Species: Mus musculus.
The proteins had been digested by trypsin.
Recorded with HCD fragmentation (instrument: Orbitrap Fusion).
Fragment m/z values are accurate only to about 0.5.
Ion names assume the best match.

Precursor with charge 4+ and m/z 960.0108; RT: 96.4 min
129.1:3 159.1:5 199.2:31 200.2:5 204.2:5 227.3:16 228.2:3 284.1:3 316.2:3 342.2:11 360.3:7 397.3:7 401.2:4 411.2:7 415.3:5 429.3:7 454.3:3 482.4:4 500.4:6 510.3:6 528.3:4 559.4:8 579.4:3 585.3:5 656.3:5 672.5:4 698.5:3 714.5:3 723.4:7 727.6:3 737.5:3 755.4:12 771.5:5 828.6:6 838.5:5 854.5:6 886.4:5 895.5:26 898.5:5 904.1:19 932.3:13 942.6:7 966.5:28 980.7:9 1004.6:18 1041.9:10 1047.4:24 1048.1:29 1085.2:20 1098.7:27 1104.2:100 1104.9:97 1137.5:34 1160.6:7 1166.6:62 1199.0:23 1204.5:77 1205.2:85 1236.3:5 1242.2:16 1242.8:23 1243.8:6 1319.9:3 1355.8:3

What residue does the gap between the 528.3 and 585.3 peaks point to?
A difference of 57.0 is observed; it matches glycine (G), residue mass 57.0.

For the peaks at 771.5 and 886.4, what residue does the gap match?
Between the peaks lies a gap of 114.9, matching aspartate (D), for which the residue mass is 115.0.

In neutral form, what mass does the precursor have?
3836.014 Da, where the mass equals 4 times (m/z − 1.00728).

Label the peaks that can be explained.
204.2 → y2
360.3 → y4
559.4 → y6
672.5 → y7
771.5 → y8
886.4 → y9
1242.8 → y12
714.5 → y14²⁺
980.7 → y27³⁺
1004.6 → y28³⁺
1047.4 → y29³⁺
1085.2 → y30³⁺
1104.2 → y31³⁺
1204.5 → y34³⁺
1242.2 → y35³⁺
227.3 → b2
342.2 → b3
429.3 → b4
528.3 → b5
585.3 → b6
698.5 → b7
898.5 → b9
1205.2 → b22²⁺
129.1 → y1-H2O
411.2 → b4-H2O
510.3 → b5-H2O
199.2 → a2
401.2 → a4
500.4 → a5
904.1 → y25³⁺ or b25³⁺
1041.9 → y20²⁺ or y29-NH3³⁺

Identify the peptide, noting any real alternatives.
ILDSVGIEADDDRLNKVISELNGKNIEDVIAQGVGK, 99%

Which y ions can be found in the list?
y2, y4, y6, y7, y8, y9, y12, y14, y27, y28, y29, y30, y31, y34 and y35.

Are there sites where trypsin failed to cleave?
The count is 3, after R13, K16 and K24.

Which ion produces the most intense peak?
That's y31³⁺ at m/z 1104.2, in other words the last 31 residues (GIEADDDRLNKVISELNGKNIEDVIAQGVGK), charge 3+.